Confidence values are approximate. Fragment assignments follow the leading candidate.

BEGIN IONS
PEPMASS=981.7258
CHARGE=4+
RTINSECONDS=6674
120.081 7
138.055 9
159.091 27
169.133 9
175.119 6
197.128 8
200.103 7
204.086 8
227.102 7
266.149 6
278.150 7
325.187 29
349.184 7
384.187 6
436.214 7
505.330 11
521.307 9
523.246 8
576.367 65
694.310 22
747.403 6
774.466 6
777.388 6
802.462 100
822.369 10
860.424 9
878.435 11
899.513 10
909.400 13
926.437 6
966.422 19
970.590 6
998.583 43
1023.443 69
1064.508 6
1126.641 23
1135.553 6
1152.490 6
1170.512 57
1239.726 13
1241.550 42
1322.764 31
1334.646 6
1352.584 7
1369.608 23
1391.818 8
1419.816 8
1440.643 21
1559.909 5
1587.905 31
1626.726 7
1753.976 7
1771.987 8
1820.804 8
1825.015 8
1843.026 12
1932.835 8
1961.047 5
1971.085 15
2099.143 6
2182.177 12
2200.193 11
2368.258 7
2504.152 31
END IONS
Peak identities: y1 at 175.119, y3 at 349.184, y4 at 436.214, y5 at 523.246, y7 at 694.310, y8 at 822.369, y9 at 909.400, y10 at 966.422, y11 at 1023.443, y12 at 1170.512, y13 at 1241.550, y14 at 1369.608, y15 at 1440.643, y16 at 1626.726, y25 at 2504.152, b2 at 505.330, b3 at 576.367, b5 at 802.462, b6 at 899.513, b7 at 998.583, b8 at 1126.641, b9 at 1239.726, y14-17 at 1352.584, b10-98 at 1322.764, b11-98 at 1419.816, b13-98 at 1587.905, b15-98 at 1771.987, b16-98 at 1843.026, b17-98 at 1971.085, b18-98 at 2099.143, b19-98 at 2200.193, a5 at 774.466, a7 at 970.590, int. PV-28 at 169.133, int. PV at 197.128, int. AQ at 200.103, int. PE at 227.102, int. PPA at 266.149, int. PVQ at 325.187, int. PSAQ at 384.187, imm F at 120.081, imm W at 159.091
Suggested sequence: [+304.2071]-SLAPEPVQIT[+79.9663]PPAPSAQQTWAQAFGGSQGNSSSSR [high, 98%]
Modifications: a TMTpro tag on the N-terminus and phosphorylation on T10
Error: -1.8 ppm
Intensity explained: 84%
Cleavages seen: 22 of 34
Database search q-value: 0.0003
Protein match: Bridge-like lipid transfer protein family member 3A (Bltp3a, A0A8I5ZTR4)
Organism: Rattus norvegicus
Observed mass: 3922.874 Da
Order taken from the database: S1-L2, P4-E5, P11-T19, G29-N30

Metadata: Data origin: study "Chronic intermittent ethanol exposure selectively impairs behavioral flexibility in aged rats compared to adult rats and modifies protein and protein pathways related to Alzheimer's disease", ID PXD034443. Origin (species): Rattus norvegicus. Sample details: material: hippocampus; time: aged (70 weeks old at start); extract: phosphopeptide enrichment; tmt mix: ethanol gavage and water gavage rats; fraction: 5. Protein cleavage by trypsin. What were the spectra measured on? Q Exactive HF.